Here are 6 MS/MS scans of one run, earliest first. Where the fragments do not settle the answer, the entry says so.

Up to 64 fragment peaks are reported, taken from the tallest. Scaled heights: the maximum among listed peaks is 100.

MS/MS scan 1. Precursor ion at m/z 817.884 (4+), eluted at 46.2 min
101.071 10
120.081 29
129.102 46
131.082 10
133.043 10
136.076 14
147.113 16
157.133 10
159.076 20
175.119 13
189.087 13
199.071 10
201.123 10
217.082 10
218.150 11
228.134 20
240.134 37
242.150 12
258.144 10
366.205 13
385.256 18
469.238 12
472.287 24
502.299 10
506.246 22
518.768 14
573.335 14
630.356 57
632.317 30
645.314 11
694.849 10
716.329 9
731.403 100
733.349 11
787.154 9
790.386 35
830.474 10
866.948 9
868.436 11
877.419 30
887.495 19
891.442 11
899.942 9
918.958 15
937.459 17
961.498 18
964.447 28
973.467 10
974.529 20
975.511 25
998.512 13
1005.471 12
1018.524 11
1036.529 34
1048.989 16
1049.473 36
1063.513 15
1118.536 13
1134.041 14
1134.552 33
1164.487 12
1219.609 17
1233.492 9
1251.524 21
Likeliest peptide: SKKYSDVEVPASVTGYSFASDGDSGTC(cam)SPLR via the M+1 peak [strong]
Fragment annotation:
101.071 10 n/a
120.081 29 Imm-F
129.102 46 n/a
131.082 10 n/a
133.043 10 Imm-C(cam)
136.076 14 Imm-Y
147.113 16 n/a
157.133 10 n/a
159.076 20 n/a
175.119 13 y_1
189.087 13 n/a
199.071 10 n/a
201.123 10 n/a
217.082 10 n/a
218.150 11 n/a
228.134 20 y_4-NH3^2+
240.134 37 int ASV-H2O
242.150 12 n/a
258.144 10 int ASV
366.205 13 n/a
385.256 18 y_3
469.238 12 b_8^2+
472.287 24 y_4
502.299 10 n/a
506.246 22 n/a
518.768 14 b_9^2+
573.335 14 n/a
630.356 57 n/a
632.317 30 y_5
645.314 11 n/a
694.849 10 n/a
716.329 9 n/a
731.403 100 n/a
733.349 11 n/a
787.154 9 n/a
790.386 35 y_7
830.474 10 n/a
866.948 9 n/a
868.436 11 n/a
877.419 30 y_8
887.495 19 n/a
891.442 11 n/a
899.942 9 b_17^2+
918.958 15 n/a
937.459 17 b_8
961.498 18 n/a
964.447 28 n/a
973.467 10 n/a
974.529 20 n/a
975.511 25 n/a
998.512 13 n/a
1005.471 12 n/a
1018.524 11 b_9-H2O
1036.529 34 b_9
1048.989 16 n/a
1049.473 36 y_10
1063.513 15 n/a
1118.536 13 n/a
1134.041 14 n/a
1134.552 33 n/a
1164.487 12 y_11
1219.609 17 n/a
1233.492 9 n/a
1251.524 21 y_12

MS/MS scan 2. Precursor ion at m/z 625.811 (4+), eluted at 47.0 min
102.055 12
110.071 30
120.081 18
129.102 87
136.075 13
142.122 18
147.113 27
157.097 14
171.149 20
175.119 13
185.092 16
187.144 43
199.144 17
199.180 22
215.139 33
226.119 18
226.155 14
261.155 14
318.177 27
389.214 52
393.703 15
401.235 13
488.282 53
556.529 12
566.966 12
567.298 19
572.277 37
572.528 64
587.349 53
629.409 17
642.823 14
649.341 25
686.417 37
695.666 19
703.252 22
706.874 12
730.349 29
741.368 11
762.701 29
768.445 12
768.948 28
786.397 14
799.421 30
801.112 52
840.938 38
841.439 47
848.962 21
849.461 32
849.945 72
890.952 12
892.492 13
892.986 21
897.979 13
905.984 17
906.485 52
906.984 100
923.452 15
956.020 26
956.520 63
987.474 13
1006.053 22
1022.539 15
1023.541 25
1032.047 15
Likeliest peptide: LTPSQEAM(ox)VDKLAENAHNVW(kyn)AR [very weak]
Fragment annotation:
102.055 12 Imm-E
110.071 30 Imm-H
120.081 18 n/a
129.102 87 n/a
136.075 13 n/a
142.122 18 n/a
147.113 27 n/a
157.097 14 n/a
171.149 20 n/a
175.119 13 y_1
185.092 16 n/a
187.144 43 a_2
199.144 17 n/a
199.180 22 n/a
215.139 33 b_2
226.119 18 n/a
226.155 14 n/a
261.155 14 n/a
318.177 27 n/a
389.214 52 n/a
393.703 15 y_6^2+
401.235 13 n/a
488.282 53 n/a
556.529 12 n/a
566.966 12 n/a
567.298 19 n/a
572.277 37 y_20^4+
572.528 64 y_20^4+ iso1
587.349 53 n/a
629.409 17 n/a
642.823 14 y_11^2+
649.341 25 y_5
686.417 37 n/a
695.666 19 n/a
703.252 22 n/a
706.874 12 y_12^2+
730.349 29 y_19^3+
741.368 11 n/a
762.701 29 y_20^3+
768.445 12 n/a
768.948 28 n/a
786.397 14 y_6
799.421 30 n/a
801.112 52 n/a
840.938 38 n/a
841.439 47 n/a
848.962 21 n/a
849.461 32 n/a
849.945 72 n/a
890.952 12 n/a
892.492 13 n/a
892.986 21 n/a
897.979 13 n/a
905.984 17 n/a
906.485 52 n/a
906.984 100 n/a
923.452 15 n/a
956.020 26 n/a
956.520 63 n/a
987.474 13 y_17^2+
1006.053 22 n/a
1022.539 15 n/a
1023.541 25 n/a
1032.047 15 n/a

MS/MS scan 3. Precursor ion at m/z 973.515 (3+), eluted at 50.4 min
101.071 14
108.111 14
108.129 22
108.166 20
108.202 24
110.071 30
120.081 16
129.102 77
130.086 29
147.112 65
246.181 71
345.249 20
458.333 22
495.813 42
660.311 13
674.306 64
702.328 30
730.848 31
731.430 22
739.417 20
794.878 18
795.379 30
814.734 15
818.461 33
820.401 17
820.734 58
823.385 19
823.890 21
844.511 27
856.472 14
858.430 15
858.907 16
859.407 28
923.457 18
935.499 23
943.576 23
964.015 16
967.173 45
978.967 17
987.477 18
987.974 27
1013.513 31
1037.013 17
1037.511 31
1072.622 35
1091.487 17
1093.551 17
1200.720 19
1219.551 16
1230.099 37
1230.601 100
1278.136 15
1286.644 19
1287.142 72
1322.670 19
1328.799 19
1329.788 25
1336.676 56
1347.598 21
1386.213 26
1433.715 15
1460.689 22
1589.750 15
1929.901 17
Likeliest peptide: FSDDHYRVAGAQIQGAKEVLASDLVVK via the M+2 peak [very strong]
Fragment annotation:
101.071 14 Imm-Q
108.111 14 n/a
108.129 22 n/a
108.166 20 n/a
108.202 24 n/a
110.071 30 Imm-H
120.081 16 Imm-F
129.102 77 y_1-H2O
130.086 29 y_1-NH3
147.112 65 y_1
246.181 71 y_2
345.249 20 y_3
458.333 22 y_4
495.813 42 n/a
660.311 13 n/a
674.306 64 b_12^2+
702.328 30 n/a
730.848 31 b_13^2+
731.430 22 y_7
739.417 20 n/a
794.878 18 b_14^2+
795.379 30 b_14^2+ iso1
814.734 15 n/a
818.461 33 n/a
820.401 17 n/a
820.734 58 n/a
823.385 19 b_15^2+
823.890 21 b_15^2+ iso1
844.511 27 y_8
856.472 14 y_24^3+
858.430 15 n/a
858.907 16 b_16^2+
859.407 28 b_16^2+ iso1
923.457 18 n/a
935.499 23 n/a
943.576 23 y_9
964.015 16 n/a
967.173 45 precursor-NH3^3+
978.967 17 b_18-NH3^2+
987.477 18 b_18^2+
987.974 27 b_18^2+ iso1
1013.513 31 n/a
1037.013 17 b_19^2+
1037.511 31 b_19^2+ iso1
1072.622 35 y_10
1091.487 17 b_9
1093.551 17 b_20^2+
1200.720 19 y_11
1219.551 16 b_11
1230.099 37 b_23^2+
1230.601 100 b_23^2+ iso1
1278.136 15 b_24-NH3^2+
1286.644 19 b_24^2+
1287.142 72 b_24^2+ iso1
1322.670 19 n/a
1328.799 19 n/a
1329.788 25 n/a
1336.676 56 n/a
1347.598 21 b_12
1386.213 26 n/a
1433.715 15 n/a
1460.689 22 b_13
1589.750 15 n/a
1929.901 17 n/a

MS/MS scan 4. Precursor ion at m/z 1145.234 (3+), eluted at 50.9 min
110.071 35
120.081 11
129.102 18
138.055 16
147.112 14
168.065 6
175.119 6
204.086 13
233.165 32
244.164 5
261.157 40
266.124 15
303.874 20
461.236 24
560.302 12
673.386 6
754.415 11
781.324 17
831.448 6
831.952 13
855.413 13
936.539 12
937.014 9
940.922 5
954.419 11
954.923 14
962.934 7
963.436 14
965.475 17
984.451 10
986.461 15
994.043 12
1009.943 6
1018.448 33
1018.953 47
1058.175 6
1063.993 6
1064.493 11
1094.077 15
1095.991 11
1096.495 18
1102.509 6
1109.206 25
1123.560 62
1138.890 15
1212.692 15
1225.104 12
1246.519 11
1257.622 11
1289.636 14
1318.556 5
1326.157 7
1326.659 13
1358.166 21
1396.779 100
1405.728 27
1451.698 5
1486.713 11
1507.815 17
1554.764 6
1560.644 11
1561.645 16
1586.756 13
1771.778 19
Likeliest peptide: FIVDGWHEM(ox)DAENPLHQ(deam)PSPSLNKLVAENK via the M+1 peak [weak]; alternatively FIVDGWHEM(ox)DAEN(deam)PLHQPSPSLNKLVAENK via the M+1 peak [very weak]
Fragment annotation (top candidate):
110.071 35 Imm-H
120.081 11 Imm-F
129.102 18 y_1-H2O
138.055 16 n/a
147.112 14 y_1
168.065 6 n/a
175.119 6 n/a
204.086 13 n/a
233.165 32 a_2
244.164 5 n/a
261.157 40 b_2
266.124 15 n/a
303.874 20 n/a
461.236 24 y_4
560.302 12 y_5
673.386 6 y_6
754.415 11 y_14-H2O^2+
781.324 17 n/a
831.448 6 n/a
831.952 13 y_15^2+
855.413 13 b_7
936.539 12 n/a
937.014 9 y_17^2+
940.922 5 n/a
954.419 11 b_16^2+
954.923 14 b_16^2+ iso1
962.934 7 n/a
963.436 14 n/a
965.475 17 n/a
984.451 10 b_8
986.461 15 n/a
994.043 12 y_18^2+
1009.943 6 b_17-H2O^2+
1018.448 33 n/a
1018.953 47 b_17^2+
1058.175 6 y_28^3+
1063.993 6 n/a
1064.493 11 n/a
1094.077 15 y_20^2+
1095.991 11 n/a
1096.495 18 n/a
1102.509 6 n/a
1109.206 25 n/a
1123.560 62 precursor-CH4SO^3+
1138.890 15 precursor-H2O^3+
1212.692 15 y_11
1225.104 12 y_22^2+
1246.519 11 b_10
1257.622 11 y_23-CH4SO^2+
1289.636 14 y_23^2+
1318.556 5 n/a
1326.157 7 y_24-CH4SO^2+
1326.659 13 y_24-CH4SO^2+ iso1
1358.166 21 y_24^2+
1396.779 100 y_13
1405.728 27 n/a
1451.698 5 n/a
1486.713 11 b_26^2+
1507.815 17 y_14-H2O
1554.764 6 n/a
1560.644 11 b_13
1561.645 16 b_13 iso1
1586.756 13 b_28^2+
1771.778 19 n/a

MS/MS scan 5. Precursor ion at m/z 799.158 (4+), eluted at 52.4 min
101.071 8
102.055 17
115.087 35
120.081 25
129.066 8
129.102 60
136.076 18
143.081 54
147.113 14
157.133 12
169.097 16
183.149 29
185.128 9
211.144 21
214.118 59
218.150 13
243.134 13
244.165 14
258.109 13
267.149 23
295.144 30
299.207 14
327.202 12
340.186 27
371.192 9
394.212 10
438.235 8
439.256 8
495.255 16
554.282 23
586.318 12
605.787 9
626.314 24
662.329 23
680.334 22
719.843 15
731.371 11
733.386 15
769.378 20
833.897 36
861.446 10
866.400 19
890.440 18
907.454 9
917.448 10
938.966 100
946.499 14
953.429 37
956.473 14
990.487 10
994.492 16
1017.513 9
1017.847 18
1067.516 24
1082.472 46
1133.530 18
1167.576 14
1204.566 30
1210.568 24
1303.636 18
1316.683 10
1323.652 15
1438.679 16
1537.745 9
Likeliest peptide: AAALEQFKSLGAEPLEVDLKESGEGQGGYAK via the M+1 peak [very strong]
Fragment annotation:
101.071 8 Imm-Q
102.055 17 Imm-E
115.087 35 a_2
120.081 25 Imm-F
129.066 8 int GA
129.102 60 y_1-H2O
136.076 18 Imm-Y
143.081 54 b_2
147.113 14 y_1
157.133 12 int AL-CO
169.097 16 n/a
183.149 29 int PL-CO
185.128 9 int AL
211.144 21 int PL
214.118 59 b_3
218.150 13 y_2
243.134 13 int LE
244.165 14 n/a
258.109 13 int EQ
267.149 23 n/a
295.144 30 n/a
299.207 14 a_4
327.202 12 b_4
340.186 27 int EPL
371.192 9 int LEQ
394.212 10 n/a
438.235 8 y_4
439.256 8 int PLEV
495.255 16 y_5
554.282 23 int PLEVD
586.318 12 n/a
605.787 9 y_12^2+
626.314 24 y_18^3+
662.329 23 y_13^2+
680.334 22 y_7
719.843 15 y_14^2+
731.371 11 b_7
733.386 15 n/a
769.378 20 y_15^2+
833.897 36 y_16^2+
861.446 10 n/a
866.400 19 y_9
890.440 18 y_17^2+
907.454 9 n/a
917.448 10 n/a
938.966 100 y_18^2+
946.499 14 b_9
953.429 37 y_10
956.473 14 n/a
990.487 10 n/a
994.492 16 n/a
1017.513 9 y_29^3+
1017.847 18 y_29^3+ iso1
1067.516 24 y_21^2+
1082.472 46 y_11
1133.530 18 n/a
1167.576 14 y_23^2+
1204.566 30 n/a
1210.568 24 y_12
1303.636 18 n/a
1316.683 10 b_13
1323.652 15 y_13
1438.679 16 y_14
1537.745 9 y_15

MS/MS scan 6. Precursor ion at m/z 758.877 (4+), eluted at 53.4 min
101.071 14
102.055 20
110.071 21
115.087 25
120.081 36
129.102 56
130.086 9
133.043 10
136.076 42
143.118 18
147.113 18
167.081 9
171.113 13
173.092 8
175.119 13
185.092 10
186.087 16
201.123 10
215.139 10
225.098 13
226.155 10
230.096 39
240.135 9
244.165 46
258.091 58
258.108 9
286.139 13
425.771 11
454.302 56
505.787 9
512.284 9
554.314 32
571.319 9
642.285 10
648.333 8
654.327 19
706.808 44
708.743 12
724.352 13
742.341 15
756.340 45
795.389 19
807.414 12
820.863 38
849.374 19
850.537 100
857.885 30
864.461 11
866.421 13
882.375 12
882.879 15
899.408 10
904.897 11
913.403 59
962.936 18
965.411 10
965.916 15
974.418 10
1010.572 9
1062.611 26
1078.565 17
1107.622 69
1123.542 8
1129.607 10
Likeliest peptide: KYC(cam)LREC(cam)IC(cam)EVEGQVPC(cam)PSLVPLPK via the M+1 peak [very strong]
Fragment annotation:
101.071 14 Imm-Q
102.055 20 Imm-E
110.071 21 n/a
115.087 25 n/a
120.081 36 n/a
129.102 56 y_1-H2O
130.086 9 y_1-NH3
133.043 10 Imm-C(cam)
136.076 42 Imm-Y
143.118 18 n/a
147.113 18 y_1
167.081 9 int PS-H2O
171.113 13 n/a
173.092 8 n/a
175.119 13 n/a
185.092 10 int PS
186.087 16 int GQ
201.123 10 int SL
215.139 10 n/a
225.098 13 n/a
226.155 10 y_2-H2O
230.096 39 int PC(cam)-CO
240.135 9 n/a
244.165 46 y_2
258.091 58 int PC(cam)
258.108 9 n/a
286.139 13 int VEG
425.771 11 y_8^2+
454.302 56 y_4
505.787 9 y_9^2+
512.284 9 n/a
554.314 32 y_10^2+
571.319 9 n/a
642.285 10 b_9^2+
648.333 8 n/a
654.327 19 int PC(cam)PSLV
706.808 44 b_10^2+
708.743 12 n/a
724.352 13 n/a
742.341 15 n/a
756.340 45 b_11^2+
795.389 19 n/a
807.414 12 n/a
820.863 38 b_12^2+
849.374 19 b_13^2+
850.537 100 y_8
857.885 30 n/a
864.461 11 n/a
866.421 13 n/a
882.375 12 n/a
882.879 15 n/a
899.408 10 n/a
904.897 11 b_14-NH3^2+
913.403 59 b_14^2+
962.936 18 b_15^2+
965.411 10 n/a
965.916 15 n/a
974.418 10 n/a
1010.572 9 y_9
1062.611 26 n/a
1078.565 17 n/a
1107.622 69 y_10
1123.542 8 b_8
1129.607 10 n/a

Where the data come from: The sample was sourced from Homo sapiens. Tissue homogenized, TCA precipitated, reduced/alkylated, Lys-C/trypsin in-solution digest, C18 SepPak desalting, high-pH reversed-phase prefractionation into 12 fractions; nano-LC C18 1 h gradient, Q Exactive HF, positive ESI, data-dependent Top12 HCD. The sample: material: right atrium biopsy; clinical group: mitral valve regurgitation; fraction: 4. Protease used: trypsin. Fragmentation by HCD.